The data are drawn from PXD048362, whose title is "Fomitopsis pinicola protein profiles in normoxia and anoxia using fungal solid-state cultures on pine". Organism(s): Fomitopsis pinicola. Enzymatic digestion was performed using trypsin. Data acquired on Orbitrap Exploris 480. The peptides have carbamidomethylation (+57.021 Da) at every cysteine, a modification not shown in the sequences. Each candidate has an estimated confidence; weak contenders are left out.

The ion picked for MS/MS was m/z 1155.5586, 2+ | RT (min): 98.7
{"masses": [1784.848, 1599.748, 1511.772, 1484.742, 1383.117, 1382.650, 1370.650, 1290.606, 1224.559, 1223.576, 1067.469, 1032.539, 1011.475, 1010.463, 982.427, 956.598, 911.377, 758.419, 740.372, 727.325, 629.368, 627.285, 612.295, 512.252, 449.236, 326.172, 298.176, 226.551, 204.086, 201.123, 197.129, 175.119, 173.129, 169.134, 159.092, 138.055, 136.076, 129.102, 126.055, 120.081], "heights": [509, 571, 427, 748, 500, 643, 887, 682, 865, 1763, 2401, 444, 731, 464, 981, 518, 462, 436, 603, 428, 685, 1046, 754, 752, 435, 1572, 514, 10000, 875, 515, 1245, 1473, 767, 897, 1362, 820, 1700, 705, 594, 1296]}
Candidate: SIPVEWDLFGVGPWDYSTNK
Confidence: very high
Chemical formula: C109H152N24O32
Theoretical neutral mass: 2309.1004 Da
Precursor error: +1.0 ppm
Explained intensity: 39%
Backbone bonds with an ion: 10 of 19
From protein: Gylcosyl hydrolase 115 C-terminal domain-containing protein (FOMPIDRAFT_1061103, S8E281)
Matched peaks: 120.081 -> F immonium; 129.102 -> y(1)-H2O; 136.076 -> Y immonium; 159.092 -> W immonium; 173.129 -> a(2); 201.123 -> b(2); 298.176 -> b(3); 326.172 -> PVE internal; 449.236 -> y(4); 512.252 -> PVEW internal; 612.295 -> y(5); 727.325 -> y(6); 1010.463 -> y(8); 1067.469 -> y(9); 1223.576 -> y(11); 1370.650 -> y(12); 1784.848 -> y(15)